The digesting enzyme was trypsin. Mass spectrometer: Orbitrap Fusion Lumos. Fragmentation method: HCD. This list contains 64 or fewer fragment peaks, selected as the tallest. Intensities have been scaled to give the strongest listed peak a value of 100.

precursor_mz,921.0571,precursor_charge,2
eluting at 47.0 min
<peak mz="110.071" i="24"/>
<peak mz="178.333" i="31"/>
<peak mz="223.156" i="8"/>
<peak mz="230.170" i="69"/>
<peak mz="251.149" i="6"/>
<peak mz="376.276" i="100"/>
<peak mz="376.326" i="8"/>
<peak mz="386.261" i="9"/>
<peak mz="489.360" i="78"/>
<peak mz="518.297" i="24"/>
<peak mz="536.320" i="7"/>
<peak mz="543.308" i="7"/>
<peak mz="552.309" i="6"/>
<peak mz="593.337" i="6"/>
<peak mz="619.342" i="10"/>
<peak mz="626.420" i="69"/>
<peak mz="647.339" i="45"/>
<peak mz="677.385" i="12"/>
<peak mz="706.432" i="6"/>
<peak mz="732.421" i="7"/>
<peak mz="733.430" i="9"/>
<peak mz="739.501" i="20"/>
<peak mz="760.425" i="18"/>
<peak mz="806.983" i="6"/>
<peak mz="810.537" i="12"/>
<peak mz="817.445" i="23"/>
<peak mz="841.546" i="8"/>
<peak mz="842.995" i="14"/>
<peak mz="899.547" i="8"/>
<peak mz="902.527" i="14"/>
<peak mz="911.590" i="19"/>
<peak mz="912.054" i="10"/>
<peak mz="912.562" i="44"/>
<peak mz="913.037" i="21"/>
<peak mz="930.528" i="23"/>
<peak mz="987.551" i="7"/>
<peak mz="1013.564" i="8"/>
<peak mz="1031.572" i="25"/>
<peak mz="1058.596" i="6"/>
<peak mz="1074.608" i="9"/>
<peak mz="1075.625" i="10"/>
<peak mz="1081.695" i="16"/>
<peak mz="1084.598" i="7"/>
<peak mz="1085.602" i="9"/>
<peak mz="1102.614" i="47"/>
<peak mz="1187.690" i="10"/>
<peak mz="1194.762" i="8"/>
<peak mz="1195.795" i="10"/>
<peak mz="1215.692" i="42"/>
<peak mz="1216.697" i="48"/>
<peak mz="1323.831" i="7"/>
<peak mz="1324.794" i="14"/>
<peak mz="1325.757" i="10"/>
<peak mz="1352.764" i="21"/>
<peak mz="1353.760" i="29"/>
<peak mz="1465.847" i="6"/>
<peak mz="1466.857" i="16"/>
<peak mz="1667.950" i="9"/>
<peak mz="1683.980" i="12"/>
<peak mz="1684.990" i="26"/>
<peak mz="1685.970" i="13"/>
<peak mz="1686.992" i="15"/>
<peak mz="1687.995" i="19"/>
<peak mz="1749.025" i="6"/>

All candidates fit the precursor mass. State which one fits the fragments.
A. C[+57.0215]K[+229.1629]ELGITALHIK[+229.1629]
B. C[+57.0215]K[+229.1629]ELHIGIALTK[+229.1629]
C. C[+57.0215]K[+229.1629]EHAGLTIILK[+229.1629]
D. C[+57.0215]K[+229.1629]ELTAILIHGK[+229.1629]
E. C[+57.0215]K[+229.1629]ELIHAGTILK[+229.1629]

C[+57.0215]K[+229.1629]ELGITALHIK[+229.1629], labeled A.

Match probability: 0.99
Fragment annotation: y1 376.28; y2 489.36; y3 626.42; y4 739.50; y5 810.54; y6 911.59; y8 1081.70; y10 1323.83; b2 518.30; b3 647.34; b4 760.43; b5 817.45; b6 930.53; b7 1031.57; b8 1102.61; b9 1215.69; b10 1352.76; b11 1465.85; b11++ 733.43; b7-H2O 1013.56; b8-H2O 1084.60; a3 619.34; parent-H2O++ 912.05; int LH-CO 223.16; int LH 251.15; Imm-H 110.07; tag ion 230.17; b8-H2O 13C 1085.60; b9 13C 1216.70; b10 13C 1353.76